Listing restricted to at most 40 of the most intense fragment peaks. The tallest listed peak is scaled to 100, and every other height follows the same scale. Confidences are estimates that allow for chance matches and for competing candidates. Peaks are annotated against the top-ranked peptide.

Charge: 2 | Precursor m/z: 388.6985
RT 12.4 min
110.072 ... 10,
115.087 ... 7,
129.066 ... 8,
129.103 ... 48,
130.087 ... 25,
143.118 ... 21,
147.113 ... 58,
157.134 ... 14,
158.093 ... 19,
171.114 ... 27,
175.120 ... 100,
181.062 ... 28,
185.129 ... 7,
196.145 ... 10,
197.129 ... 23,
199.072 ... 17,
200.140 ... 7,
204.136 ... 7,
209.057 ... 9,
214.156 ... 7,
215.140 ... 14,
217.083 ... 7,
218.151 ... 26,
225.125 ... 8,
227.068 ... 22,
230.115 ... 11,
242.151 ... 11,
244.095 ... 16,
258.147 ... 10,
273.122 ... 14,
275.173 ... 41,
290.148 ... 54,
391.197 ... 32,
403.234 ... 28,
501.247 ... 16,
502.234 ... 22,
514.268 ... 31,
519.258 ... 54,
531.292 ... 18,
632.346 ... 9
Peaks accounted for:
y1 175.120
y3 391.197
y4 519.258
y5 632.346
b3 258.147
y1-17 158.093
y4-18 501.247
y4-17 502.234
Rank 1: SGIQSER
Confidence: 0.90
Mods: none; Precursor mass error: +0.0 ppm; Share of listed intensity explained: 29%; Bonds covered: 4 of 6; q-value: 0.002; Precursor neutral mass: 775.382 Da

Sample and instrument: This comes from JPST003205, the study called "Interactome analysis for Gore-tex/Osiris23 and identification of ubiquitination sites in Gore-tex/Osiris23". Sample source (organism): Drosophila melanogaster. Protein cleavage by trypsin.